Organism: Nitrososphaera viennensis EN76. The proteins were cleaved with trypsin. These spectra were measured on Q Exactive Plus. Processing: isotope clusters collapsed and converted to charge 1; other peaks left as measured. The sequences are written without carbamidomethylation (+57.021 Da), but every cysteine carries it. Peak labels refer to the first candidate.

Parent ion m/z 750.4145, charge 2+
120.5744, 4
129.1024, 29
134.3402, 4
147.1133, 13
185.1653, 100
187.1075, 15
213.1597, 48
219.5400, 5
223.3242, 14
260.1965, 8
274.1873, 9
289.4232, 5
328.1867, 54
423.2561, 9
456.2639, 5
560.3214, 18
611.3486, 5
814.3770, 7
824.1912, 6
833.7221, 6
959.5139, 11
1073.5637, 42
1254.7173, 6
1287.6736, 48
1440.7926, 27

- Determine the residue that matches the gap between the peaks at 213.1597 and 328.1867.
  The separation is 115.0270, consistent with aspartate (D) at residue mass 115.0269.

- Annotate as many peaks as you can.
  y1-H2O (129.1024) | y1 (147.1133) | a2 (185.1653) | b2 (213.1597) | y2 (260.1965) | b3 (328.1867) | y3 (423.2561) | y4 (560.3214) | y8 (959.5139) | y9 (1073.5637) | y11 (1287.6736)

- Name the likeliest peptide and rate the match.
  IVDVNGTQLHYIK (confident)

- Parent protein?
  Putative Alpha/beta hydrolase fold (NVIE_007160, A0A060HI25), residues 12 to 24.

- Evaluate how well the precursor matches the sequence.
  The calculated value is m/z 750.4145, and the resulting error is 0.0 ppm.